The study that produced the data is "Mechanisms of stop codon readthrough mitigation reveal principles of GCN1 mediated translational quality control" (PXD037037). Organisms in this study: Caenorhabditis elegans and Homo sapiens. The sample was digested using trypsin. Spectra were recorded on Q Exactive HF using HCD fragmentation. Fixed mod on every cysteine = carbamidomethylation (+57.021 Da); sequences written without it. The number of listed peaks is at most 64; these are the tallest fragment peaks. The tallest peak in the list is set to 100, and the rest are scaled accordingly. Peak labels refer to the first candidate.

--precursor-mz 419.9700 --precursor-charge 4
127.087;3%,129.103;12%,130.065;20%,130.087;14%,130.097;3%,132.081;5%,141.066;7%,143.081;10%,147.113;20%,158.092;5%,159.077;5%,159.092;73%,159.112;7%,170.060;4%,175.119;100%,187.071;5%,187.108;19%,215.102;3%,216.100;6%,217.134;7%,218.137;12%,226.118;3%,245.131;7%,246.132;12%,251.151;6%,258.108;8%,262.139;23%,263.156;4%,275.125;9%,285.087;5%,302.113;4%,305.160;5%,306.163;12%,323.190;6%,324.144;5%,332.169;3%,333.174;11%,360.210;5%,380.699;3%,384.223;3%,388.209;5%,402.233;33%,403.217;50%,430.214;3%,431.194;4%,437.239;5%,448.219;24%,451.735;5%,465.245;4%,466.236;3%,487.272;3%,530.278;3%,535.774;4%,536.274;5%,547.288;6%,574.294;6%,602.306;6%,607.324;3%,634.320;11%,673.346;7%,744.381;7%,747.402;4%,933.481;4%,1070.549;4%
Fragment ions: 147.113 (y1+ +K), 262.139 (y2+ +D), 448.219 (y3+ +W), 547.288 (y4+ +V), 634.320 (y5+ +S), 747.402 (y6+ +L), 933.481 (y7+ +W), 1070.549 (y8+ +H), 535.774 (y8++), 143.081 (b2+ +AA), 258.108 (b3+ +D), 607.324 (b6+ +VLH), 744.381 (b7+ +H), 129.103 (y1-H2O+), 130.087 (y1-NH3+), 431.194 (y3-NH3+), 216.100 (y3-NH3++), 388.209 (internal-LHH), 465.245 (internal-DVLH), 159.092 (imm. W), 536.274 (y8++ isotope)
Assignment: AADVLHHWLSVWDK - 99%
Intensity explained: 37%
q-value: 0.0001
Protein: Choline/carnitine acyltransferase domain-containing protein (CELE_T20B3.1, A0A486WVT5)
Residues: 111-124
Protein's organism: Caenorhabditis elegans